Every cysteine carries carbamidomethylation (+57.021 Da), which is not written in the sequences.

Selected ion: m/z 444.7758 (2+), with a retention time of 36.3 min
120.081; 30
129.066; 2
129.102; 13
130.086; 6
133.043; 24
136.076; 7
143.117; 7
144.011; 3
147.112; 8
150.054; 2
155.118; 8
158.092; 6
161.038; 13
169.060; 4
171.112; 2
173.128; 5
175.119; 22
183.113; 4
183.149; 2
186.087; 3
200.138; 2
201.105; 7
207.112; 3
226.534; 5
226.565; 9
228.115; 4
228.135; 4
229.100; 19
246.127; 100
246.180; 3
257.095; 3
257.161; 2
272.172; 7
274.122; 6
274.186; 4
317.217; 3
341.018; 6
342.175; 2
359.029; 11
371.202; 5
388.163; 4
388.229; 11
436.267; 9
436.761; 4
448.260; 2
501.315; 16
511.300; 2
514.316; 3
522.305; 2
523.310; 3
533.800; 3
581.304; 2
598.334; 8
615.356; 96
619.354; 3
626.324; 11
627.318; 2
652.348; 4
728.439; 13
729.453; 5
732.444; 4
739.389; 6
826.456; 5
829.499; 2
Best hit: RLIALM[Oxidation]R
Conf.: 90%
Modifications: oxidation on M6; Chemical formula: C38H73N13O9S; Calculated mass: 887.5375 Da; Error: -0.5 ppm; Taxon: Fervidobacterium pennivorans; Order not shown by the fragments: I3-M6
Matched peaks: 158.092 (y1-NH3); 175.119 (y1); 436.267 (prec-NH3++); 619.354 (y5); 732.444 (y6)
Apparently also in the isolation window: CINLNVR, 2+, precursor 444.74. Ions: 274.122 (b2); 274.186 (y2); 388.163 (b3); 388.229 (y3); 501.315 (y4); 615.356 (y5); 728.439 (y6)

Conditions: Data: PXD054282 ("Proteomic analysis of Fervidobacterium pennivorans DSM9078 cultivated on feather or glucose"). The sample material stems from Fervidobacterium pennivorans DSM 9078. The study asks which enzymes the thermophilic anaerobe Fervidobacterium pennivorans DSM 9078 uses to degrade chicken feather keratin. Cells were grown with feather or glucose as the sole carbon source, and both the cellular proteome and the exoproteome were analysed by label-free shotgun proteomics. Recorded for this sample: strain: DSM 9078; genome: CP003260. Protein digestion was performed with trypsin. The instrument used was Orbitrap Exploris 480.